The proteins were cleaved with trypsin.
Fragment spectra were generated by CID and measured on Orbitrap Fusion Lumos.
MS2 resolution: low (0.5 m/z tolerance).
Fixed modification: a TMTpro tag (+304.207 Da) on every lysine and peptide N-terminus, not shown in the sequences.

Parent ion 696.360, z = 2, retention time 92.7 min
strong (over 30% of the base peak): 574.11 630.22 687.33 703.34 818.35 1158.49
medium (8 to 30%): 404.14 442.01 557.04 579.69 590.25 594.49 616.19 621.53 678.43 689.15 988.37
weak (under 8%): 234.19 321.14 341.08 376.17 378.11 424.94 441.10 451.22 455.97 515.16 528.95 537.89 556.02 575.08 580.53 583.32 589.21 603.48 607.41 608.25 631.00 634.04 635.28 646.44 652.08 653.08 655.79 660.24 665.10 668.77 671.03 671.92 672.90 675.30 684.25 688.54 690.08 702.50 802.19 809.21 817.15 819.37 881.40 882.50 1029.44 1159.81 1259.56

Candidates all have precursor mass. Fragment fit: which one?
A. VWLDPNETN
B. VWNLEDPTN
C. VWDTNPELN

Option A: VWLDPNETN. b and y ions matched to peaks: 12 for A, 10 for B and 6 for C.

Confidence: firm
Fragment annotation: 234.19 (y2+) | 574.11 (y5+) | 689.15 (y6+) | 802.19 (y7+) | 988.37 (y8+) | 404.14 (b1+) | 590.25 (b2+) | 703.34 (b3+) | 818.35 (b4+) | 1029.44 (b6+) | 1158.49 (b7+) | 1259.56 (b8+) | 557.04 (y5-NH3+) | 675.30 (a3+) | 687.33 (p-H2O++) | 575.08 (y5+ 13C) | 690.08 (y6+ 13C) | 819.37 (b4+ 13C)